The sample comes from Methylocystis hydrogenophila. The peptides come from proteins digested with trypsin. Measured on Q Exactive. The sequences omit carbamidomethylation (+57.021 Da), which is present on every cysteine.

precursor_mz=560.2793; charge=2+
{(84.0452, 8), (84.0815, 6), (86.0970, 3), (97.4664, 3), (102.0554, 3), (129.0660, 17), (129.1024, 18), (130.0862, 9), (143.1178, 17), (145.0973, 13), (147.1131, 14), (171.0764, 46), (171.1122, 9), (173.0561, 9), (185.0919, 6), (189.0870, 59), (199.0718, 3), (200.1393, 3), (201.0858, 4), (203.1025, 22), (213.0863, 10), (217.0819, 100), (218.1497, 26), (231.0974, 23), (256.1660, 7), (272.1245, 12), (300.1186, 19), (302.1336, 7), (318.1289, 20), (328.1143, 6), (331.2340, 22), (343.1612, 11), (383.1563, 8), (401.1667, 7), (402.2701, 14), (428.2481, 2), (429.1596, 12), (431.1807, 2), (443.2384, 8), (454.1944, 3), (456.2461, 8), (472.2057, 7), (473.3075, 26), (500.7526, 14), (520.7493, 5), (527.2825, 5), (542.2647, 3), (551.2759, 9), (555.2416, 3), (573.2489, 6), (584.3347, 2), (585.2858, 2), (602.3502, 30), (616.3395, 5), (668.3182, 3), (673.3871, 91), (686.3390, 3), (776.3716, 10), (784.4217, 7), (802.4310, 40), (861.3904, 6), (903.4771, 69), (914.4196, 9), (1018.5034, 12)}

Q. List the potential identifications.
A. TDTEAEAALAK
Assignment confidence: confident, 99%
Runners-up: none close

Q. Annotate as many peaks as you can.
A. 84.0452 imm E-H2O | 84.0815 imm K-NH3 | 86.0970 imm L/I | 102.0554 imm E | 129.1024 y1-H2O+ | 130.0862 y1-NH3+ | 147.1131 y1+ | 189.0870 a2+ | 199.0718 b2-H2O+ | 200.1393 y2-H2O+ | 201.0858 int. EA | 203.1025 int. TE-CO | 213.0863 int. TE-H2O | 217.0819 b2+ | 218.1497 y2+ | 231.0974 int. TE | 256.1660 int. AAL | 272.1245 int. AEA | 300.1186 b3-H2O+ | 302.1336 int. TEA | 318.1289 b3+ | 331.2340 y3+ | 343.1612 int. AEAA | 401.1667 int. EAEA | 402.2701 y4+ | 429.1596 b4-H2O+ | 443.2384 y9-H2O++ | 473.3075 y5+ | 500.7526 y10-H2O++ | 551.2759 precursor-H2O++ | 584.3347 y6-H2O+ | 602.3502 y6+ | 673.3871 y7+ | 784.4217 y8-H2O+ | 802.4310 y8+ | 903.4771 y9+ | 1018.5034 y10+

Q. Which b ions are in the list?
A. b2 and b3.

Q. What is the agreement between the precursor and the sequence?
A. The calculated value is m/z 560.2800, and the resulting error is -1.3 ppm.